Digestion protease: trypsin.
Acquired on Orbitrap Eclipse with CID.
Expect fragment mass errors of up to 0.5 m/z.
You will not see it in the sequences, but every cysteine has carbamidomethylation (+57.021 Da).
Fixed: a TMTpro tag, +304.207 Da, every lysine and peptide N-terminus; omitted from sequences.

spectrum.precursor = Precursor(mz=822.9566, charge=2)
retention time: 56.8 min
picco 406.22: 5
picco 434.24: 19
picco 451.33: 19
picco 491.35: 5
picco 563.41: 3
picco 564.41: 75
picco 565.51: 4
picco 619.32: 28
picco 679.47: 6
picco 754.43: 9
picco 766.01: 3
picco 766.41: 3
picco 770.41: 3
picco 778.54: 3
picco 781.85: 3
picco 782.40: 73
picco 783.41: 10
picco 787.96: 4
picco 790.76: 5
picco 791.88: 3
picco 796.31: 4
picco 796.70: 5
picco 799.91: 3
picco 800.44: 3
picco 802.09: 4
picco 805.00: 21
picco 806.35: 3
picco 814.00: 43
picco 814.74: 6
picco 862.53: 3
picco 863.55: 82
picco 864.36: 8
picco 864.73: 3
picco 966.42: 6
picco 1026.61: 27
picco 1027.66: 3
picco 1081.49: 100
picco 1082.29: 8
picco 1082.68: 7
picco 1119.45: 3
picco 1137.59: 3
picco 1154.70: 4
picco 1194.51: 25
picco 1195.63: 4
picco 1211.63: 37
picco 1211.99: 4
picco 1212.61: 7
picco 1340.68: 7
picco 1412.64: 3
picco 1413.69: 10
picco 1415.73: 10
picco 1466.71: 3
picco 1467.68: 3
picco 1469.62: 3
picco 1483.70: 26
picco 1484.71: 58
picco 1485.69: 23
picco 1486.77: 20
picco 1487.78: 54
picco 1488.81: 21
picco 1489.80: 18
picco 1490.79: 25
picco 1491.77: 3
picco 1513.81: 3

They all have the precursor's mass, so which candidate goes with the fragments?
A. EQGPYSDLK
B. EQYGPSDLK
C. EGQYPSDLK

C

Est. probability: 99%
Ion assignments:
406.22  a_1
434.24  b_1
451.33  y_1
491.35  b_2
564.41  y_2
565.51  y_2 13C
619.32  b_3
679.47  y_3
754.43  a_4
766.41  y_4
782.40  b_4
783.41  b_4 13C
814.00  precursor-H2O++
862.53  b_5-NH3
863.55  y_5
864.36  y_5 13C
966.42  b_6
1026.61  y_6
1027.66  y_6 13C
1081.49  b_7
1082.29  b_7 13C
1137.59  y_7-NH3
1154.70  y_7
1194.51  b_8
1195.63  b_8 13C
1211.63  y_8